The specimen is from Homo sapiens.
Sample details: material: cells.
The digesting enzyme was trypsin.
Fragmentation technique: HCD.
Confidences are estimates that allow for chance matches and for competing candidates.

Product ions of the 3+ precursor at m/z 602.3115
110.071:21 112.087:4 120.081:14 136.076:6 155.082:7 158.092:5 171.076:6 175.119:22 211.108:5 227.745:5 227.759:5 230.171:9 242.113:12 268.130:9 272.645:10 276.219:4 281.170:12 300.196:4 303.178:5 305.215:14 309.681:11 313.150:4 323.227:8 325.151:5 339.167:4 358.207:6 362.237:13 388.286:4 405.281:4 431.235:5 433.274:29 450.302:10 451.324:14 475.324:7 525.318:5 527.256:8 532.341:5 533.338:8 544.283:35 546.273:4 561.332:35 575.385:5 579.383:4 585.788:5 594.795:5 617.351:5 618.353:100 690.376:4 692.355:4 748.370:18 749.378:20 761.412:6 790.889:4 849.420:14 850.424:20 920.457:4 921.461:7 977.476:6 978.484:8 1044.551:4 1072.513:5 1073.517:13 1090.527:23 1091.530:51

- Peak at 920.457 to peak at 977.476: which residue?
  With a residue mass of 57.021, glycine (G) matches the gap of 57.019.

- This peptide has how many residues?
  Peptide length = 17 residues.

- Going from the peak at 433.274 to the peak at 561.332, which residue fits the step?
  Observed difference: 128.058. Matching residue: glutamine (Q). Residue mass: 128.059.

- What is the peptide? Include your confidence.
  {"[TMTpro]-GAQGPP[Oxidation]GATGFP[Oxidation]GAAGR": "90%"}

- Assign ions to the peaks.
  618.35 → b4
561.33 → b3
544.28 → y6
433.27 → b2
1090.53 → y12
175.12 → y1
748.37 → y8
305.22 → cleaved tag
849.42 → y9
120.08 → imm F
362.24 → b1
242.11 → int. P[Oxidation]GA
272.65 → y6 2+
268.13 → int. GPP[Oxidation]
533.34 → a3
527.26 → y6-NH3
155.08 → int. GP
977.48 → y11
171.08 → int. P[Oxidation]G
431.24 → y5
303.18 → y3
1072.51 → y12-H2O
211.11 → int. PP[Oxidation]
325.15 → int. GPP[Oxidation]G
158.09 → y1-NH3
112.09 → imm R-NH3
405.28 → a2
313.15 → int. P[Oxidation]GAA
339.17 → int. PP[Oxidation]GA
920.46 → y10

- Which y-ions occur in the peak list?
  y1, y3, y5, y6, y8, y9, y10, y11 and y12.